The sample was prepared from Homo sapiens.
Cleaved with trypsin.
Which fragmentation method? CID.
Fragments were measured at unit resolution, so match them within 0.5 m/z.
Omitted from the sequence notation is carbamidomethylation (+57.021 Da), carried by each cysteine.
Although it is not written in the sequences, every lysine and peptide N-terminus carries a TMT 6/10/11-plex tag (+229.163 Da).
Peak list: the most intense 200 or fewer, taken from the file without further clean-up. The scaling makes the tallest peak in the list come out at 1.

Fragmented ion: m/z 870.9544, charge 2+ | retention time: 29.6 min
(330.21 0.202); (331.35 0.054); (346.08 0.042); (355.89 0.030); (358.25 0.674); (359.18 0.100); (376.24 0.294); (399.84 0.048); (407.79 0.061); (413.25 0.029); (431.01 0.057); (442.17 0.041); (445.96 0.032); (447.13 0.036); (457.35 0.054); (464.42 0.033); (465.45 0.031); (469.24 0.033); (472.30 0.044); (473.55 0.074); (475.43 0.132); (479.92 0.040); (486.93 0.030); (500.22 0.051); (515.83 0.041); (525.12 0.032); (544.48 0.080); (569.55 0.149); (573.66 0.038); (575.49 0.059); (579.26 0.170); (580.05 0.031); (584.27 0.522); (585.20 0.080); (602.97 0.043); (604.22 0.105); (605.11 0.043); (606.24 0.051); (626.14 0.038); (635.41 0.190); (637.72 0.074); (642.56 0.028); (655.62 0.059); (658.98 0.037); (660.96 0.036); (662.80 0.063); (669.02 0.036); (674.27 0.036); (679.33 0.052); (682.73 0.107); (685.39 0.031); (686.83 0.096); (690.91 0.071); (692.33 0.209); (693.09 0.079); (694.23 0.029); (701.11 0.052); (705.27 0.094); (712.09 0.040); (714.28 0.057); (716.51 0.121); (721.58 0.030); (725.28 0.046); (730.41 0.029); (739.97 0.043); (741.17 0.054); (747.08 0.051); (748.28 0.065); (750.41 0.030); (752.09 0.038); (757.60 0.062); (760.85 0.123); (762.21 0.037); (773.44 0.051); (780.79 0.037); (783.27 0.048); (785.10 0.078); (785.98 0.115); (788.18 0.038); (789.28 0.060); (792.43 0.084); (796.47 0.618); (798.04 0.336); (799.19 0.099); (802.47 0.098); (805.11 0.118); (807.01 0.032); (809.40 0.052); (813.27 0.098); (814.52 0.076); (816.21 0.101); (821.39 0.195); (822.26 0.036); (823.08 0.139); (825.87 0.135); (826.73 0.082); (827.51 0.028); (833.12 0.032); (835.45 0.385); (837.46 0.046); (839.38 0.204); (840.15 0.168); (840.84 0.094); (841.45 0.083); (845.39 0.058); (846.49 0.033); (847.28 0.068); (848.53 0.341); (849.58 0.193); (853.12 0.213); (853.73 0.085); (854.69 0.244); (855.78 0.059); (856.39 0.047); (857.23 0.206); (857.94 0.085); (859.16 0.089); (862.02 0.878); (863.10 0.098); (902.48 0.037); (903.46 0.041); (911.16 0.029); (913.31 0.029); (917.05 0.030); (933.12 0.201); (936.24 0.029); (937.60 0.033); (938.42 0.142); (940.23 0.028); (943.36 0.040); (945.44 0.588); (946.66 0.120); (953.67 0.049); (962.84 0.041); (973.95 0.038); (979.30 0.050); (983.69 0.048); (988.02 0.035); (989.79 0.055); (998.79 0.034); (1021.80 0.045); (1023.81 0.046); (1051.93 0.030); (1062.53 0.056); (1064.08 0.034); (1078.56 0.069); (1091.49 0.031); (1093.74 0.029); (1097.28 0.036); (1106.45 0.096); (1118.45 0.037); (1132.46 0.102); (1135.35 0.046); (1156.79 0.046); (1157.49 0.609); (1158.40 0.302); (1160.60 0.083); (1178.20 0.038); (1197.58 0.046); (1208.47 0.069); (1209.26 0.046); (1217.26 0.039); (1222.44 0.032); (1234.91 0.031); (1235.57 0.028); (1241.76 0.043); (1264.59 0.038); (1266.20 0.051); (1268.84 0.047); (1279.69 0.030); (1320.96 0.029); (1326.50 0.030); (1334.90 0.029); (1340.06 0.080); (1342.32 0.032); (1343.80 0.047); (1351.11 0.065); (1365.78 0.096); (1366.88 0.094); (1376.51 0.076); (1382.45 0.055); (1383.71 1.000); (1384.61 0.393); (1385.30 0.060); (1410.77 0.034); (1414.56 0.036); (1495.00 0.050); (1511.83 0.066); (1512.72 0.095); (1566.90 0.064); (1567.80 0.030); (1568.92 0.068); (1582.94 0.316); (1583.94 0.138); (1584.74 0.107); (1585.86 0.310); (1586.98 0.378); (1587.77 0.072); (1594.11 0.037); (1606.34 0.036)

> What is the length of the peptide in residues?
Length: 10 residues.

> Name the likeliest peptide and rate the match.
{"QPEPDFYCVK": "high"}

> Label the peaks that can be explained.
a1 = 330.21, b1 = 358.25, b1+i = 359.18, y1 = 376.24, y2 = 475.43, y7²⁺ = 579.26, b3 = 584.27, b3+i = 585.20, y3 = 635.41, y9²⁺ = 692.33, b5 = 796.47, prec-H2O²⁺ = 862.02, b6 = 943.36, y5 = 945.44, b7 = 1106.45, y7 = 1157.49, y7+i = 1158.40, y9 = 1383.71, y9+i = 1384.61

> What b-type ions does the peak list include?
b1, b3, b5, b6 and b7.